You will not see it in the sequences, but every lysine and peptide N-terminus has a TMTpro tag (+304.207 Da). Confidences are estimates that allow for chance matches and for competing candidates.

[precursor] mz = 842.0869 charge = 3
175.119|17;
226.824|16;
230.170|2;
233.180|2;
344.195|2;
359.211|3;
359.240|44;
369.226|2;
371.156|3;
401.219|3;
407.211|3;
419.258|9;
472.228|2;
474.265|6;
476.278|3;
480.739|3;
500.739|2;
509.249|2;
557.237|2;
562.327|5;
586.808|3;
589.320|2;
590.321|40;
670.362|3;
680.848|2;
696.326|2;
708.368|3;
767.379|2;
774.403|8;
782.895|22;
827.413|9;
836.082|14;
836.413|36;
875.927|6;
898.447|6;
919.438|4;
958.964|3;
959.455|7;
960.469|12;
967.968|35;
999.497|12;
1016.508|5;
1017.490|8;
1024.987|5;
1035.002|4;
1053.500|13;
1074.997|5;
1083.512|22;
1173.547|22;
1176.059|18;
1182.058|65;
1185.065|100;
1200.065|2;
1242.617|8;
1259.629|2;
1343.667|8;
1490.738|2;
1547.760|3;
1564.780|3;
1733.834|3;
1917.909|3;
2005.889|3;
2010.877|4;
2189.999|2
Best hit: NGNPSGEGFTSGVTNNGRDALR, near certain
Modifications: only the fixed ones
Elemental formula: C97[13C]7H167N33[15N]2O38
Monoisotopic mass: 2523.2387 Da
Backbone bonds with an ion: 14 of 21
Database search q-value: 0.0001
Stretches of unproven order: G6-E7, T10-S11, G12-N15, G17-R18, A20-L21
Assigned peaks: 175.119 (y1) | 344.195 (y6 2+) | 359.240 (y3) | 371.156 (internal-PSGE) | 401.219 (y7 2+) | 419.258 (b1) | 474.265 (y4) | 476.278 (b2) | 562.327 (a3) | 586.808 (y11 2+) | 590.321 (b3) | 670.362 (y6-NH3) | 680.848 (y13 2+) | 774.403 (b5) | 782.895 (y15 2+) | 836.082 (parent-H2O 3+) | 836.413 (parent-NH3 3+) | 875.927 (y17 2+) | 898.447 (y8-NH3) | 919.438 (y18 2+) | 958.964 (y19-H2O 2+) | 959.455 (y19-NH3 2+) | 960.469 (b7) | 967.968 (y19 2+) | 1017.490 (b8) | 1024.987 (y20 2+) | 1053.500 (y21 2+) | 1074.997 (b19-NH3 2+) | 1083.512 (b19 2+) | 1242.617 (y12-NH3) | 1343.667 (y13-NH3) | 1547.760 (y15-NH3) | 1564.780 (y15) | 1917.909 (y19-NH3)

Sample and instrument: The proteins were cleaved with trypsin. Acquisition instrument: Orbitrap Fusion Lumos.